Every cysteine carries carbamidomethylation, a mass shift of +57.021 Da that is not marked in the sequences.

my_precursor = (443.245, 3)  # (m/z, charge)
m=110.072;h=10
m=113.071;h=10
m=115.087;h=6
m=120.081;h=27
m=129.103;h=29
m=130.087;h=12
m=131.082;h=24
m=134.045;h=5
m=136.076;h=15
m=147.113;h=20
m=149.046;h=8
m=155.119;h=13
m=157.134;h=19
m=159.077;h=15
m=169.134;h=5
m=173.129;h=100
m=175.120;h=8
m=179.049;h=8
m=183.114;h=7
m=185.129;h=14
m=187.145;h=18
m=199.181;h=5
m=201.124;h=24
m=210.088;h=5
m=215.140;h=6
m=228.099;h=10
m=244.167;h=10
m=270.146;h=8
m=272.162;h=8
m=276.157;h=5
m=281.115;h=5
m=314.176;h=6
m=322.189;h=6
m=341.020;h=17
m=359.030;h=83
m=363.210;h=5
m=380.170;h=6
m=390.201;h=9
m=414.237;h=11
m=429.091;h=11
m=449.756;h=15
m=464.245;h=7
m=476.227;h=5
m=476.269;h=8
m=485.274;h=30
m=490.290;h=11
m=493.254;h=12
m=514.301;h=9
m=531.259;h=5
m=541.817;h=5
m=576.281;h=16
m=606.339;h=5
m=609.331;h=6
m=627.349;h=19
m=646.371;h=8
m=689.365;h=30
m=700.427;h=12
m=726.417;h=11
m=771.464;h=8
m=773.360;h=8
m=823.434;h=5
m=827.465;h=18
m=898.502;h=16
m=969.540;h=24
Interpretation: ASSIAATVHTLEK
Posterior probability: 0.99
Runners-up: none
Modifications: none; Elemental formula: C57H98N16O20; Monoisotopic mass: 1326.7143 Da; Bonds covered: 10 of 12; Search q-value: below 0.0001; Order not shown by the fragments: A1-S2, T10-L11
Peak identities:
110.072 → immonium H
129.103 → y1-H2O
130.087 → y1-NH3
131.082 → a2
147.113 → y1
159.077 → b2
228.099 → b3-H2O
272.162 → SIA internal
276.157 → y2
314.176 → y5 2+
414.237 → y7 2+
449.756 → y8 2+
476.269 → y9-H2O 2+
485.274 → y9 2+
490.290 → y4
541.817 → y10 2+
627.349 → y5
726.417 → y6
827.465 → y7
898.502 → y8
969.540 → y9

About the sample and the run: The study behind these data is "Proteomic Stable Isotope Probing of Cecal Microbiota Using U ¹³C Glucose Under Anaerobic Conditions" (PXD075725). The sample: organism: mouse cecal microbiota; treatment: 100% U-13C glucose labelling; medium: deoxygenated M9 medium with 0.3 g/L sodium thioglycolate; setting: anaerobic incubation. Proteins were proteolysed with trypsin. Spectra from Orbitrap Fusion Lumos, fragmentation method HCD.